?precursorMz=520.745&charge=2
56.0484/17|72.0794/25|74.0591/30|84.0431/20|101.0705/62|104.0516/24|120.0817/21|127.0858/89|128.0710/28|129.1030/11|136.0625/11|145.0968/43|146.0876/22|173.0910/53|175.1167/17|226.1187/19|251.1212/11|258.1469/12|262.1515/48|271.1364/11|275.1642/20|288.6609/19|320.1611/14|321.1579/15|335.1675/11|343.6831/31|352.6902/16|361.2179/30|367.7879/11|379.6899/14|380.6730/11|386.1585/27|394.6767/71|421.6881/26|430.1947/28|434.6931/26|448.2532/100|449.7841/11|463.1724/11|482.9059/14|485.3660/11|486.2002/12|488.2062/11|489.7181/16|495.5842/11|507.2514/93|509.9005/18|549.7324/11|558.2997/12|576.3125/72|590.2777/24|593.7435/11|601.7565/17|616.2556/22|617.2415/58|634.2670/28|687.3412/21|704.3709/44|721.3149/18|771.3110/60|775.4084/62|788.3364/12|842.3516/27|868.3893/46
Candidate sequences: {"TAFMEDAQK": 0.90}
Theoretical neutral mass: 1039.4644 Da
Share of listed intensity explained: 23%
Cleavages seen: 3 of 8
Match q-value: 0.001
Source protein: Nucleotide pyrophosphatase (HFX_0702, I3R2G5)
Protein positions: 173-181
Taxon: Haloferax mediterranei
Neutral mass: 1039.475 Da
Stretches of unproven order: T1-A2, E5-K9
Peak labels: 74.0591 -> a1, 84.0431 -> immonium E-H2O, 101.0705 -> immonium Q, 104.0516 -> immonium M, 120.0817 -> immonium F, 129.1030 -> y1-H2O, 145.0968 -> a2, 173.0910 -> b2, 258.1469 -> y2-NH3, 320.1611 -> b3, 434.6931 -> y7²⁺, 590.2777 -> y5, 721.3149 -> y6, 868.3893 -> y7

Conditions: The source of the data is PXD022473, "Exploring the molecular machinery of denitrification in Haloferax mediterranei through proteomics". In terms of species, the sample is from Haloferax mediterranei ATCC 33500. Experimental condition: strain: R-4 (ATCC 33500); material: membrane fraction (detergent micelles); genotype: wild type; treatment: anaerobic with 50 mM nitrate (denitrifying); time: 6 days anaerobic incubation; medium: 20% salt water with 0.5% yeast extract; extract: Triton X-100 solubilised membrane proteins; method: reversed-phase peptide LC, positive ESI QTOF, Auto MS/MS. Proteolysis was carried out with trypsin. The method of fragmentation was CID.